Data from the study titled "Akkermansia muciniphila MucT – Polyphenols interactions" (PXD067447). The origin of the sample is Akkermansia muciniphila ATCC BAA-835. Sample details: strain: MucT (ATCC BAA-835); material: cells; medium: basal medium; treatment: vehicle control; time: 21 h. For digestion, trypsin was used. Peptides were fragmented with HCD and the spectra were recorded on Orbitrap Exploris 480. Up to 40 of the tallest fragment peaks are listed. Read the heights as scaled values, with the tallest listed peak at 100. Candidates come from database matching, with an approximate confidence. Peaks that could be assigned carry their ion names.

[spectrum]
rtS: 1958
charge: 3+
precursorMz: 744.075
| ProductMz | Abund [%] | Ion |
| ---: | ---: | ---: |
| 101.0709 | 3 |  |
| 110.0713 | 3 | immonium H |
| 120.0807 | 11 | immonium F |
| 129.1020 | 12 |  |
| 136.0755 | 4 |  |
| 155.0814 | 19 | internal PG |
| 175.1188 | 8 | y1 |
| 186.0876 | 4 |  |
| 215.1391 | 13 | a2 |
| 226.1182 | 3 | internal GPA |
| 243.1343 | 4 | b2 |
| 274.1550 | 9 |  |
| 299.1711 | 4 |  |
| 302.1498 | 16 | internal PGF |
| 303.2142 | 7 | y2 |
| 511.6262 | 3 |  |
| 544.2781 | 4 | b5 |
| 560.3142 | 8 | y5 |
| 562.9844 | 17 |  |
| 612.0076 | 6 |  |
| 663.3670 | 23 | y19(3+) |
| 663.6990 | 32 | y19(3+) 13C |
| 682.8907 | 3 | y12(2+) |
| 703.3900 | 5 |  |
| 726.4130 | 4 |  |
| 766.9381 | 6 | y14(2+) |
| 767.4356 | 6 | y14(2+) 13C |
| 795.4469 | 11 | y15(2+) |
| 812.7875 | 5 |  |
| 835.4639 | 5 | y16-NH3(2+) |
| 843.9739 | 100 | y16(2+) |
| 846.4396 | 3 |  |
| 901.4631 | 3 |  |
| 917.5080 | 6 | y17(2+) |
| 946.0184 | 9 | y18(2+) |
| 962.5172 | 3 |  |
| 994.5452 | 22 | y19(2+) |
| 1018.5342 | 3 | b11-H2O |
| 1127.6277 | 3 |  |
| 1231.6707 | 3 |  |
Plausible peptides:
#1 ELPGFPGPAGLIHRLDGAEKR [confident]
Mods: none
Molecular formula: C100H160N30O28
Theoretical neutral mass: 2229.2018 Da
Share of listed intensity explained: 78%
Species: Akkermansia muciniphila
Neutral mass: 2229.203 Da